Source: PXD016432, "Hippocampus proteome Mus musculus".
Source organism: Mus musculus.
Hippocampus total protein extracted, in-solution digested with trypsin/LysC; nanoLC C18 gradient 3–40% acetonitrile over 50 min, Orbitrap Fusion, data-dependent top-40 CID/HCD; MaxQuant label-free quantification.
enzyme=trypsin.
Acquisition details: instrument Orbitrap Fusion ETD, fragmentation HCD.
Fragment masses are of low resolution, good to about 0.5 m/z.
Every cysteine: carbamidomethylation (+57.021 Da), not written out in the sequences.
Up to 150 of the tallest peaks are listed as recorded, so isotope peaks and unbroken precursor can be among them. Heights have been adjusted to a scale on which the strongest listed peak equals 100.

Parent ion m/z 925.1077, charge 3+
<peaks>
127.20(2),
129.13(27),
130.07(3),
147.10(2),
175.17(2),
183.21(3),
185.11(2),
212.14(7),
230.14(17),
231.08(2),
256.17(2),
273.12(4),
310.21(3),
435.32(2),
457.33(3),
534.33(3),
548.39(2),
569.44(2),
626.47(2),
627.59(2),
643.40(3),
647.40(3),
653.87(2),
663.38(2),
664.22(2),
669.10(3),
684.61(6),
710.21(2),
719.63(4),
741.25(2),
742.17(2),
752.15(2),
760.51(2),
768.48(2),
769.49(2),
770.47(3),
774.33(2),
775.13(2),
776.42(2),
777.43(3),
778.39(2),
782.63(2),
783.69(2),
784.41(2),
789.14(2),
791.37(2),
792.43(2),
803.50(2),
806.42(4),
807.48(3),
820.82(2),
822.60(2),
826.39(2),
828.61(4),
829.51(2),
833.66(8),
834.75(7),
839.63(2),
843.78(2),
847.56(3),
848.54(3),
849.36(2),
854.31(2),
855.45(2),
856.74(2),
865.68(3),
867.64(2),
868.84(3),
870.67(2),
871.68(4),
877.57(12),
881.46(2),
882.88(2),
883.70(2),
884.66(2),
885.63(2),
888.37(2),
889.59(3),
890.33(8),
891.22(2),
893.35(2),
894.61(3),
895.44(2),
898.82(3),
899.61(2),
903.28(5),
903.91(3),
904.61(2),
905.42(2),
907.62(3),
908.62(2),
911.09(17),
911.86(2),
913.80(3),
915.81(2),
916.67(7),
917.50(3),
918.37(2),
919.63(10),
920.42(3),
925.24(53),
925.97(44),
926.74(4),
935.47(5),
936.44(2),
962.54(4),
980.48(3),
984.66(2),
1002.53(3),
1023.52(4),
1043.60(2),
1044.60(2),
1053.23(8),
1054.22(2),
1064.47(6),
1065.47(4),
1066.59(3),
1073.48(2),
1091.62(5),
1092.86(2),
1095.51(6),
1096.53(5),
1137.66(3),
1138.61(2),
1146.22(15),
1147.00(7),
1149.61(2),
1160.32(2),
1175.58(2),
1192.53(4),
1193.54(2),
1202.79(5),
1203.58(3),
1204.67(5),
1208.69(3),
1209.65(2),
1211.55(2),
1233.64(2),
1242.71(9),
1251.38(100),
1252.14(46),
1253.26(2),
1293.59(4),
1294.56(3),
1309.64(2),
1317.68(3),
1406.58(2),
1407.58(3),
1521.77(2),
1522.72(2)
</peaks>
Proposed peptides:
1. [Carbamyl]-TKPIWTRNPDDITQEEYGEFYK [moderate, 70%]
2. TK[Carbamyl]PIWTRNPDDITQEEYGEFYK [very low, 10%]
What each peak is (best match): 147.10 -> y1 +K, 310.21 -> y2 +Y, 457.33 -> y3 +F, 643.40 -> y5 +GE, 806.42 -> y6 +Y, 935.47 -> y7 +E, 1064.47 -> y8 +E, 1192.53 -> y9 +Q, 1293.59 -> y10 +T, 1406.58 -> y11 +I, 1521.77 -> y12 +D, 1002.53 -> y16++, 1053.23 -> y17++ +T, 1146.22 -> y18++ +W, 1251.38 -> y20++ +PI, 877.57 -> y21+++ +K, 273.12 -> b2 +[Carbamyl]-TK, 770.47 -> b6, 1137.66 -> b9 +RNP, 129.13 -> y1-H2O, 911.09 -> b15-H2O++, 936.44 -> y7 iso1, 1065.47 -> y8 iso1, 1138.61 -> b9 iso1, 1193.54 -> y9 iso1, 1294.56 -> y10 iso1, 1522.72 -> y12 iso1